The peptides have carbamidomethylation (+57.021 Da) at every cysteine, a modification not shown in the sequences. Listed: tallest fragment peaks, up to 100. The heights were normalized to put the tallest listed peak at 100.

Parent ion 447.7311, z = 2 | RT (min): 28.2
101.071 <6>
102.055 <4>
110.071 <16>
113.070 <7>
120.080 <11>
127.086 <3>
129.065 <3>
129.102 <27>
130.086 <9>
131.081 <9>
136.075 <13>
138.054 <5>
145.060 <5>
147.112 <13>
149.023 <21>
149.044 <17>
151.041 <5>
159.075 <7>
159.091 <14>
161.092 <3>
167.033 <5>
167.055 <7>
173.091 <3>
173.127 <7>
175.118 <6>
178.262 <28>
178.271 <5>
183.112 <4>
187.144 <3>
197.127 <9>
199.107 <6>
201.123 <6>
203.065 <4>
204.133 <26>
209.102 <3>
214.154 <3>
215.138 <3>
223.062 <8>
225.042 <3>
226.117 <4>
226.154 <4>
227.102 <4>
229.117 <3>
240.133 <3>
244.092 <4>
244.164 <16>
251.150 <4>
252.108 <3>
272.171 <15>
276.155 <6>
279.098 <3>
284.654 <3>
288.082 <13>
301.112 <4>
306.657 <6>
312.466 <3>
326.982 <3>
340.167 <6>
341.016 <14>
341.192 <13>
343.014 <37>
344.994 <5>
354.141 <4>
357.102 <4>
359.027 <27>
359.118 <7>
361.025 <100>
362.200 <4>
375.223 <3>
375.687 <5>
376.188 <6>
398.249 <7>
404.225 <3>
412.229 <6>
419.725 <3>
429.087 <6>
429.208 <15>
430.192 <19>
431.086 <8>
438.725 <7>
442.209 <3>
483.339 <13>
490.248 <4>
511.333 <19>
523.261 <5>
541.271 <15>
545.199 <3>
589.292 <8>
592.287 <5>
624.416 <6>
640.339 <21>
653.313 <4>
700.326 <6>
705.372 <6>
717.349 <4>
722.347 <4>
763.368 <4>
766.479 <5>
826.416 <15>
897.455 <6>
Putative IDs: {"QIYDVEK": "90%"}
Modifications: none; Formula: C40H63N9O14; Calculated mass: 893.4494 Da; Precursor error: -2.0 ppm; Share of listed intensity explained: 11%; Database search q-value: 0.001; Protein match: Large ribosomal subunit protein uL1m (MRPL1, A0A096MSA0); Protein positions: 95-101
Interpreted peaks: a1 (101.071); Imm-E (102.055); y1-18 (129.102); y1-17 (130.086); Imm-Y (136.075); y1 (147.112); a2 (214.154); y2 (276.155); y3 (375.223); prec-18^2 (438.725); y4 (490.248); y5 (653.313)

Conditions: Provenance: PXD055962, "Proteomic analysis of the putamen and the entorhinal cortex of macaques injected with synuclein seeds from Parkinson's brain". Sample details: organism: Papio (baboon). Digested with trypsin. Measured on Orbitrap Fusion Lumos (HCD).